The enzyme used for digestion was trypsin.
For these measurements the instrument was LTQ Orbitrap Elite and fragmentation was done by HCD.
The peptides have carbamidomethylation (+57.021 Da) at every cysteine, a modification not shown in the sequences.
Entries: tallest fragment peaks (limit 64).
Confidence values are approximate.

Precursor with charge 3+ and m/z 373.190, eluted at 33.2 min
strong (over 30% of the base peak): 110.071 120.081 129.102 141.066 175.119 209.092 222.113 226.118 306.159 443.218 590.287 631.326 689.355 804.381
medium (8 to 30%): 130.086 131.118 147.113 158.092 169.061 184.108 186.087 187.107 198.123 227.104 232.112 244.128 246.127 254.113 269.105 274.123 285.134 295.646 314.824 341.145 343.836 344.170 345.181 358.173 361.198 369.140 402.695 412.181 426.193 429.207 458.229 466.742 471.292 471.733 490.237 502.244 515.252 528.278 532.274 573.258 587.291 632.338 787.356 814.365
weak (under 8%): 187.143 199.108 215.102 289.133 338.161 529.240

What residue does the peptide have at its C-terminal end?
R = arginine.

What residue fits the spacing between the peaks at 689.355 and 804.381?
A gap of 115.026 fits aspartate (D), residue mass 115.027.

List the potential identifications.
1) ANKDVFHMR, probability 0.99

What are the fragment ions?
y_3	443.22
y_4	590.29
y_6	804.38
imm(F)	120.08
y_2	306.16
y_1	175.12
y_5	689.36
imm(H)	110.07
y_3^2	222.11
int. DV-CO	187.11
y_4^2	295.65
y_6^2	402.70
y_7^2	466.74
b_2-NH3	169.06
a_2	158.09
y_3-NH3	426.19
int. KD	244.13
y_5^2	345.18
b_2	186.09
b_4	429.21
b_4-NH3	412.18
int. NKD	358.17
b_5	528.28
y_4-NH3	573.26
y_7-NH3^2	458.23
y_6-NH3	787.36
int. FH	285.13
y_8-NH3^2	515.25
int. HM	269.11
int. DV	215.10
y_2-NH3	289.13

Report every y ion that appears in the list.
y1, y2, y3, y4, y5, y6 and y7.

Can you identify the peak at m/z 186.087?
The peak at m/z 186.087 is the ion b_2, which here means the first 2 residues (AN), charge 1+.